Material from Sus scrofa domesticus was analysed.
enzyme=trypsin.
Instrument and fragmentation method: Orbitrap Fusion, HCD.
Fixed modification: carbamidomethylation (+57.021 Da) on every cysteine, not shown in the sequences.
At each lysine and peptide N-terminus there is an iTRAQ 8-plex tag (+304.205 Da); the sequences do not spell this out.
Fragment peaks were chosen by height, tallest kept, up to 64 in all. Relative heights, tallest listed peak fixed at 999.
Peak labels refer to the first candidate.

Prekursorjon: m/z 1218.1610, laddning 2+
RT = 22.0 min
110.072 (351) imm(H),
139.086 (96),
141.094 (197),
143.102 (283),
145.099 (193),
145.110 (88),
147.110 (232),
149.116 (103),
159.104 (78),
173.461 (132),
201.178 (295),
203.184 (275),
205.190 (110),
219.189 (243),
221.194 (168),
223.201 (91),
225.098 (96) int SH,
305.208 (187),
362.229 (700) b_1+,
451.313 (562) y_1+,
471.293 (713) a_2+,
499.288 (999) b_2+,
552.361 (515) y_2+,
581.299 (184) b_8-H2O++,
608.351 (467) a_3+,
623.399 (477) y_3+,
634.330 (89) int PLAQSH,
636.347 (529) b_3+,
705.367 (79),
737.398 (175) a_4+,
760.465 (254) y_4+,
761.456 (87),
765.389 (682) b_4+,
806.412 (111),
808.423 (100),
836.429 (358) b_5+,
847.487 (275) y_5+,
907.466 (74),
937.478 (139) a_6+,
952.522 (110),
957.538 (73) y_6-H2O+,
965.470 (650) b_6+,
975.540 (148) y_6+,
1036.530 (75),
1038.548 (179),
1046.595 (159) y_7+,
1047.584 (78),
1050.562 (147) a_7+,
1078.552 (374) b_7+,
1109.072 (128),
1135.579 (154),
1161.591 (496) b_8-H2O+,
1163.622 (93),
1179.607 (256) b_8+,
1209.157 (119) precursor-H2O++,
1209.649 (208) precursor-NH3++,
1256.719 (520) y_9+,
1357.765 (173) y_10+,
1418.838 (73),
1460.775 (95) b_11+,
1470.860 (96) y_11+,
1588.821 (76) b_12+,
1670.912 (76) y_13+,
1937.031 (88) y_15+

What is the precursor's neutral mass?
(m/z − 1.00728) × 2 = 2434.307 Da.

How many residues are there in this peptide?
Residues: 17.

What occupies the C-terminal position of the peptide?
K, lysine.

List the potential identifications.
1. GHHEAELTPLAQSHATK, high

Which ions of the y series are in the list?
y1, y2, y3, y4, y5, y6, y7, y9, y10, y11, y13 and y15.

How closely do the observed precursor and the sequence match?
Theoretical m/z = 1218.1662, thus error = -4.3 ppm.

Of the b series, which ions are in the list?
b1, b2, b3, b4, b5, b6, b7, b8, b11 and b12.